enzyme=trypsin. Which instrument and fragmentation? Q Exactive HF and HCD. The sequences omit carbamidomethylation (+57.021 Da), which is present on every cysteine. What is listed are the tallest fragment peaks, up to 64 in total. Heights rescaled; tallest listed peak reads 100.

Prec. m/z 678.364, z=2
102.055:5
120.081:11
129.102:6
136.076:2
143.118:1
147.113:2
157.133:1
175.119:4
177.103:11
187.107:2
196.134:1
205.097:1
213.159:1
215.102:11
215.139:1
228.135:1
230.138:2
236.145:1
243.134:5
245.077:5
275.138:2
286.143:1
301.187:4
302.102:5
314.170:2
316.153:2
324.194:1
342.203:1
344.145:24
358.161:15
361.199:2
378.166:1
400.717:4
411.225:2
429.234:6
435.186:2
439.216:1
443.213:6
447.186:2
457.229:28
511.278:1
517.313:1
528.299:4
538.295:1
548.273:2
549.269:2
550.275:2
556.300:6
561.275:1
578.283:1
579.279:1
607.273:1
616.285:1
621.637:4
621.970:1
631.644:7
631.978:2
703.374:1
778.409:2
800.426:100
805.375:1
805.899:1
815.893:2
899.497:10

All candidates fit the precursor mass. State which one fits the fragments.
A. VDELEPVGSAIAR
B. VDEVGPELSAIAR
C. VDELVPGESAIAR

Which one? C, VDELVPGESAIAR.

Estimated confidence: 0.99
Annotated peaks: 175.119 y1 | 517.313 y5 | 703.374 y7 | 800.426 y8 | 400.717 y8++ | 899.497 y9 | 215.102 b2 | 344.145 b3 | 457.229 b4 | 556.300 b5 | 439.216 b4-H2O | 187.107 a2 | 316.153 a3 | 429.234 a4 | 528.299 a5 | 213.159 int LV | 215.139 int EL-CO | 243.134 int EL | 245.077 int DE | 324.194 int ELV-H2O | 342.203 int ELV | 358.161 int DEL | 102.055 E immonium